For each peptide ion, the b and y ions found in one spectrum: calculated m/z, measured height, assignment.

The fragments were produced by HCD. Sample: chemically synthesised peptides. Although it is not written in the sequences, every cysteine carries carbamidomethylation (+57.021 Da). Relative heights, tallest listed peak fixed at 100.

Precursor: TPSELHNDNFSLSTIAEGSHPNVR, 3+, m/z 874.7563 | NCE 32
175.119  10 <y1>
199.108  8 <b2>
274.187  4 <y2>
286.140  5 <b3>
311.675  7 <y5 2+>
355.191  2 <y6 2+>
383.701  8 <y7 2+>
388.230  2 <y3>
415.182  7 <b4>
448.223  8 <y8 2+>
483.741  14 <y9 2+>
485.283  64 <y4>
504.723  8 <b9 2+>
528.266  6 <b5>
540.283  9 <y10 2+>
578.257  12 <b10 2+>
590.807  6 <y11 2+>
621.773  18 <b11 2+>
634.323  6 <y12 2+>
665.325  6 <b6>
678.315  10 <b12 2+>
690.865  1 <y13 2+>
709.374  12 <y6>
721.831  3 <b13 2+>
734.381  3 <y14 2+>
766.395  59 <y7>
772.355  4 <b14 2+>
779.368  4 <b7>
864.937  2 <y16 2+>
894.395  5 <b8>
895.438  53 <y8>
966.475  100 <y9>
979.472  5 <y18 2+>
1008.438  8 <b9>
1048.001  11 <y19 2+>
1069.493  2 <b20 2+>
1079.559  26 <y10>
1155.506  8 <b10>
1180.607  17 <y11>
1212.581  3 <y22 2+>
1242.539  11 <b11>
1267.639  22 <y12>
1355.623  7 <b12>
1380.723  5 <y13>
1442.655  3 <b13>
1467.755  3 <y14>
1543.702  2 <b14>

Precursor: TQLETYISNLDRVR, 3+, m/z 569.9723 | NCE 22
230.114  28 <b2>
343.198  4 <b3>
486.783  1 <y8 2+>
568.315  3 <y9 2+>
618.838  9 <y10 2+>
683.360  25 <y11 2+>
739.902  100 <y12 2+>
803.931  2 <y13 2+>

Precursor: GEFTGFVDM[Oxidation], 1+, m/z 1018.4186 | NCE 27
166.053  24 <y1>
187.071  6 <b2>
281.080  100 <y2>
334.140  24 <b3>
380.149  64 <y3>
435.187  23 <b4>
492.209  33 <b5>
527.217  38 <y4>
584.238  36 <y5>
639.277  79 <b6>
685.286  36 <y6>
738.346  50 <b7>
832.355  21 <y7>
853.373  14 <b8>

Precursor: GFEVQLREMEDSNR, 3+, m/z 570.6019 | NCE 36
175.119  34 <y1>
205.097  42 <b2>
334.140  12 <b3>
376.194  66 <y3>
491.221  14 <y4>
518.727  13 <y8 2+>
575.269  22 <y9 2+>
620.263  13 <y5>
639.299  46 <y10 2+>
688.833  72 <y11 2+>
751.304  11 <y6>
753.354  100 <y12 2+>
880.346  13 <y7>

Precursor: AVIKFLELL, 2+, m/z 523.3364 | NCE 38
132.102  100 <y1>
171.113  43 <b2>
245.186  35 <y2>
284.197  13 <b3>
412.292  7 <b4>
559.360  31 <b5>
672.444  24 <b6>
762.476  9 <y6>
801.487  31 <b7>
875.560  4 <y7>
914.571  3 <b8>

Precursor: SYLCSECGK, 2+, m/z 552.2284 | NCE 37
147.113  25 <y1>
204.134  22 <y2>
251.103  74 <b2>
364.165  83 <y3>
370.639  3 <y6 2+>
493.208  20 <y4>
580.240  72 <y5>
740.270  100 <y6>
853.354  68 <y7>

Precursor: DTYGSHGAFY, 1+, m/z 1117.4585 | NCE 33
217.082  5 <b2>
329.150  5 <y2>
437.167  8 <b4>
524.199  7 <b5>
594.267  64 <y5>
661.258  39 <b6>
681.299  15 <y6>
718.279  91 <b7>
738.321  21 <y7>
789.316  100 <b8>
901.384  10 <y8>
936.385  38 <b9>
1002.432  12 <y9>

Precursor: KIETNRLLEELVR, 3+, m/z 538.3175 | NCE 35
175.119  10 <y1>
242.186  3 <b2>
274.187  1 <y2>
371.714  1 <b6 2+>
387.271  4 <y3>
514.317  1 <y8 2+>
516.314  5 <y4>
571.338  3 <y9 2+>
613.841  3 <b10 2+>
621.862  20 <y10 2+>
645.357  5 <y5>
686.383  100 <y11 2+>
742.925  94 <y12 2+>
758.441  4 <y6>
871.525  3 <y7>

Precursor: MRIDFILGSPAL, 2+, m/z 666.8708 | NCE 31
132.102  3 <y1>
203.139  6 <y2>
288.149  1 <b2>
300.192  100 <y3>
387.224  9 <y4>
388.710  2 <b6 2+>
444.245  3 <y5>
445.252  4 <b7 2+>
473.763  3 <b8 2+>
516.260  7 <b4>
517.279  4 <b9 2+>
557.329  4 <y6>
565.805  3 <b10 2+>
601.324  2 <b11 2+>
663.328  8 <b5>
776.412  29 <b6>
889.496  32 <b7>
946.518  22 <b8>
1033.550  79 <b9>
1201.640  8 <b11>

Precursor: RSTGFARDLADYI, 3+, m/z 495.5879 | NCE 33
132.102  9 <y1>
295.165  2 <y2>
446.225  6 <b8 2+>
502.767  4 <b9 2+>
538.286  5 <b10 2+>
595.799  100 <b11 2+>
677.331  11 <b12 2+>

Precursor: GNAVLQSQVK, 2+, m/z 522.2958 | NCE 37
147.113  12 <y1>
172.072  100 <b2>
243.109  89 <b3>
246.181  13 <y2>
342.177  6 <b4>
351.711  3 <y6 2+>
374.240  7 <y3>
461.272  48 <y4>
589.330  29 <y5>
702.414  97 <y6>
801.483  28 <y7>
872.520  12 <y8>

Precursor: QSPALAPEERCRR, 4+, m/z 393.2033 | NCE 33
175.119  79 <y1>
216.098  10 <b2>
216.455  2 <y4 3+>
246.129  1 <y3 2+>
259.470  21 <y5 3+>
324.180  8 <y4 2+>
331.220  2 <y2>
334.835  56 <y7 3+>
358.514  21 <y8 3+>
384.188  5 <b4>
388.701  19 <y5 2+>
396.208  8 <y9 3+>
419.888  10 <y10 3+>
452.238  6 <y11 3+>
453.222  8 <y6 2+>
481.249  5 <y12 3+>
491.251  2 <y3>
497.272  3 <b5>
501.749  100 <y7 2+>
537.267  63 <y8 2+>
593.809  37 <y9 2+>
629.328  30 <y10 2+>